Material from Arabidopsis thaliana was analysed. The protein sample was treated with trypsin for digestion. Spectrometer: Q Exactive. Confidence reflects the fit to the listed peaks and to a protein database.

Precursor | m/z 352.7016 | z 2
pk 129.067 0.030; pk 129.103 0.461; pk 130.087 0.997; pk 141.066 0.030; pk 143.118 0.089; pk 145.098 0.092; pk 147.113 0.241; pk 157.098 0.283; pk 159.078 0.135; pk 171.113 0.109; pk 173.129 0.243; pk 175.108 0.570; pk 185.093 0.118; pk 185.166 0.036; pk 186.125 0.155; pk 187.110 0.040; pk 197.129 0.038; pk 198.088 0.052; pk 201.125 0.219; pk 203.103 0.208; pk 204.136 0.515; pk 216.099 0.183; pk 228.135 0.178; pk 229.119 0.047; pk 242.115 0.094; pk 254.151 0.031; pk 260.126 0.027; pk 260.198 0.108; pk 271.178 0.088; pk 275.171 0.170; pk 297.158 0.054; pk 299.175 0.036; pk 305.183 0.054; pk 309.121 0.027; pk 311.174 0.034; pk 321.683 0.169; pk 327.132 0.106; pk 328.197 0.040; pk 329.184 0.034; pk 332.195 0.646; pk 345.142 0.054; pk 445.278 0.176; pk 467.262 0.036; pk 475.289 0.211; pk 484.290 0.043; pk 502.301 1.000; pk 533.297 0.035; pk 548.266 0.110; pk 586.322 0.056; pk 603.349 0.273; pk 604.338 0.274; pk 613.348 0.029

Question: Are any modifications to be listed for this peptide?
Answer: The answer is no.

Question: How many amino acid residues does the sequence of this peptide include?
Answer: 8 residues.

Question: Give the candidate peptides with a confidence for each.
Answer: TTGLGAGK (confidence 99%)

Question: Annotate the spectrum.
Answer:
147.113,y1 +K
204.136,y2 +G
275.171,y3 +A
332.195,y4 +G
445.278,y5 +L
502.301,y6 +G
603.349,y7 +T
203.103,b2 +TT
260.126,b3 +G
129.103,y1-H2O
130.087,y1-NH3
186.125,y2-H2O
187.110,y2-NH3
586.322,y7-NH3
185.093,b2-H2O
242.115,b3-H2O
175.108,a2
129.067,internal GA
141.066,internal TG-H2O
143.118,internal GL-CO
159.078,internal TG
171.113,internal GL
228.135,internal GLG
299.175,internal GLGA
329.184,internal TGLG

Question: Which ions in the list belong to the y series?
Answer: y1, y2, y3, y4, y5, y6 and y7.

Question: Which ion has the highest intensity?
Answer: Ion y6 is the peak at m/z 502.301: the last 6 residues (GLGAGK), charge 1+.

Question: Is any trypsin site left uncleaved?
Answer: Missed cleavages: none.